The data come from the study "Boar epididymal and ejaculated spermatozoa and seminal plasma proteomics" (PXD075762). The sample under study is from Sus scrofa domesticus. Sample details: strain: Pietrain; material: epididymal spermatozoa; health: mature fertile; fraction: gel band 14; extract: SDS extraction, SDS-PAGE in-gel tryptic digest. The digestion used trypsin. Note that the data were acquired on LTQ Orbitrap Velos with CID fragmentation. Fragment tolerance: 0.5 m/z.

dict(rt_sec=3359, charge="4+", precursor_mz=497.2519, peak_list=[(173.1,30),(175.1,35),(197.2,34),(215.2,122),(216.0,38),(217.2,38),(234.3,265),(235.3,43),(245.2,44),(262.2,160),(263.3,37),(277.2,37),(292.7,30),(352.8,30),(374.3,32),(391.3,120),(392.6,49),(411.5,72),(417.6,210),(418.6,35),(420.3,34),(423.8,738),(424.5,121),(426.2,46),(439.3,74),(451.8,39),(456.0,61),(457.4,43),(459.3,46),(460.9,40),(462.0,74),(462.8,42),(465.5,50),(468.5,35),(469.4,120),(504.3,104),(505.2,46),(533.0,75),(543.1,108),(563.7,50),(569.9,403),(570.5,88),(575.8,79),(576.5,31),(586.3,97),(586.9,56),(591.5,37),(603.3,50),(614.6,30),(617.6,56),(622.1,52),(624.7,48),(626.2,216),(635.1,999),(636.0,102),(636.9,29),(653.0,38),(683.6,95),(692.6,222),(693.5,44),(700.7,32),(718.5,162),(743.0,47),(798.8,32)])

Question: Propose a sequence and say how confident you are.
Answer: NFELVDPSFQWHGPKGK
Chance of being right: 99%
Alternative assignments: none in contention

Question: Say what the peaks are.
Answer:
y11²⁺	635.1
y11³⁺	423.8
y15-H2O³⁺	569.9
a2	234.3
y12²⁺	692.6
b6	718.5
b2	262.2
y4²⁺	215.2
b3	391.3
y8²⁺ or y5-NH3	469.4
y9²⁺	543.1
b4	504.3
y10²⁺ or b5-NH3	586.3
y12-H2O²⁺	683.6
b5	603.3
b4 iso1	505.2